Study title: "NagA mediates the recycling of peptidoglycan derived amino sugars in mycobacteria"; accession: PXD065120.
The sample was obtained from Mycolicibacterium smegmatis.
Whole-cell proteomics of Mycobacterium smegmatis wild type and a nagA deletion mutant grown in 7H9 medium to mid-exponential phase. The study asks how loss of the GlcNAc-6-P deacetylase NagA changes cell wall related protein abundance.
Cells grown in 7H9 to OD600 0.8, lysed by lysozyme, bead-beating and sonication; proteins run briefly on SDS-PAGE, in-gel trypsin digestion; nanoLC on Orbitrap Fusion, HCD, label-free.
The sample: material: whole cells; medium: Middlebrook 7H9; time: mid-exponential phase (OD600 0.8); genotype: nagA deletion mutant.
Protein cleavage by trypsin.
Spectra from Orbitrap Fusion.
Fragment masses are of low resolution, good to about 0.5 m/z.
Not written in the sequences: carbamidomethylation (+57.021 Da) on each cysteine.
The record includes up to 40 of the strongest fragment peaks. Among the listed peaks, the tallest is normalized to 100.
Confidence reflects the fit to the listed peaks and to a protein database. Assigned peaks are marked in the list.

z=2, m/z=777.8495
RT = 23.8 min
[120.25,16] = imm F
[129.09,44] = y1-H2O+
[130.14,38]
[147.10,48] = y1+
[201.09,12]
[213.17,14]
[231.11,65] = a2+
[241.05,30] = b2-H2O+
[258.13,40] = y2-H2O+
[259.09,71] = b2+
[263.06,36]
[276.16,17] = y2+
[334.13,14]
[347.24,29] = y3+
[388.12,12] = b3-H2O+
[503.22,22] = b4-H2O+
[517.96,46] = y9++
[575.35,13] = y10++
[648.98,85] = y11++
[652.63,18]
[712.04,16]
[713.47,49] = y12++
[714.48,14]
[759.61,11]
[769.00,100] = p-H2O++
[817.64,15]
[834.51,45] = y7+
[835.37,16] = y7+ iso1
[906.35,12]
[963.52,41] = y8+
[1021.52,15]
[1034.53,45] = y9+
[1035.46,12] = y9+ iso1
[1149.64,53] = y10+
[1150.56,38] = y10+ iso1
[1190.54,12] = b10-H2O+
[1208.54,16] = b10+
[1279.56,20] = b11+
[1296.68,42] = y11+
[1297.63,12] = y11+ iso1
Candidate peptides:
#1 EEFDAETRTEAEK, very high
Molecular formula: C64H99N17O28; Calculated monoisotopic mass: 1553.6845 Da; Precursor mass error: -0.1 ppm; Matched intensity: 83%; Bond coverage: 9 of 12; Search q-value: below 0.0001; Protein's organism: Mycolicibacterium smegmatis; Stretches of unproven order: T7-E10